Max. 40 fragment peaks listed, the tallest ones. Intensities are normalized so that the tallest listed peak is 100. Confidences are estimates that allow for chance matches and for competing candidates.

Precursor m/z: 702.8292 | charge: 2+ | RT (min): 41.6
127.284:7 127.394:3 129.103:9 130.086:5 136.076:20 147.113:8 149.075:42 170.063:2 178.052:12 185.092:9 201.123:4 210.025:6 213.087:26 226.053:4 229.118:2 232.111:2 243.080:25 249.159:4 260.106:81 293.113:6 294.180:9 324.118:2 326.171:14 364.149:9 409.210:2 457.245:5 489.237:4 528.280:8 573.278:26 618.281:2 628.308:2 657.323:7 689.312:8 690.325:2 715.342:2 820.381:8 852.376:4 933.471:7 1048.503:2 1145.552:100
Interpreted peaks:
129.103 y(1)-H2O
130.086 y(1)-NH3
136.076 imm Y
147.113 y(1)
185.092 internal PD-CO
201.123 internal DL-CO
213.087 internal PD
229.118 internal DL
232.111 a(2)
243.080 b(2)-NH3
260.106 b(2)
293.113 internal YE
294.180 y(2)
326.171 internal PDL
364.149 internal YEA
457.245 y(3)
489.237 internal PDLY
528.280 y(4)
573.278 y(9)(2+)
618.281 internal PDLYE
628.308 y(10)-H2O(2+)
657.323 y(5)
689.312 internal PDLYEA
820.381 y(6)
933.471 y(7)
1048.503 y(8)
1145.552 y(9)
Ranking:
1) MQPDLYEAYFK (prob. 0.99)
Calculated mass: 1403.6431 Da; Error: +0.5 ppm; Share of listed intensity explained: 82%; Protein match: Transportin (tnpo, Q55CQ7); Protein positions: 881-891; Species: Dictyostelium discoideum

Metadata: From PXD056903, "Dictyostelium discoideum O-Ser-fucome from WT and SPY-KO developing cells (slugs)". The sample under study is from Dictyostelium discoideum. Anti-FOS antibody bead immunoprecipitation from CHAPS lysate, elution with methylfucoside in urea, reduction, alkylation, LysC/trypsin digestion, C18 cleanup; nanoLC 75 min gradient, Q Exactive Plus, stepped HCD, top 20. Sample conditions: strain: AX3; genotype: wild type; treatment: immunoprecipitation with anti-O-Ser-fucose antibody; extract: anti-FOS immunoprecipitate. Enzyme used for proteolysis: trypsin. The measurements used Q Exactive Plus as the mass spectrometer and HCD for fragmentation.